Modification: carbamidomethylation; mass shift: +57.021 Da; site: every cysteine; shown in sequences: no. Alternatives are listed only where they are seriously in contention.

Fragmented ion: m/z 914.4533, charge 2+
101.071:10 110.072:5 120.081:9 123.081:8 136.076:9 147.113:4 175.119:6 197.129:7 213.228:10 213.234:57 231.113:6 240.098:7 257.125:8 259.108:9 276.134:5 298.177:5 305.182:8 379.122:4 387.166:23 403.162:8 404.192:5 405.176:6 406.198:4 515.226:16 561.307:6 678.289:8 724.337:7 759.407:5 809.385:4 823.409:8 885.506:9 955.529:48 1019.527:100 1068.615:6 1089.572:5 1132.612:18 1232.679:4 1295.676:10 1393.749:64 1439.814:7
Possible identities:
* EFQQYLPVVM[Dioxidation]GPLM[Oxidation]K 90%
Mods: dioxidation on M10 and oxidation on M14
Calculated mass: 1826.8947 Da
Error: -1.4 ppm
Matched intensity: 60%
Species: Homo sapiens
Precursor neutral mass: 1826.892 Da
Fragment assignments: 1019.527 y9+; 955.529 y9-CH4SO+; 387.166 b3-H2O+; 1132.612 y10+; 515.226 b4-H2O+; 101.071 immonium Q; 1295.676 y11+; 120.081 immonium F; 136.076 immonium Y; 259.108 b2-H2O+; 823.409 y7+; 257.125 QQ internal; 678.289 b5-H2O+; 724.337 y6+; 197.129 PV internal; 561.307 y5+; 1068.615 y10-CH4SO+; 405.176 b3+; 276.134 FQ internal; 759.407 y7-CH4SO+; 404.192 FQQ internal; 809.385 b6+; 147.113 y1+

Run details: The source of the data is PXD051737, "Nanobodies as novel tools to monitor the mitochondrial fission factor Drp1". Material from Homo sapiens was analysed. Proteolytic enzyme: trypsin. What were the spectra measured on? Q Exactive HF. Peaks come from MaxQuant's processed lists, in which most multiply charged fragments are given as 1+.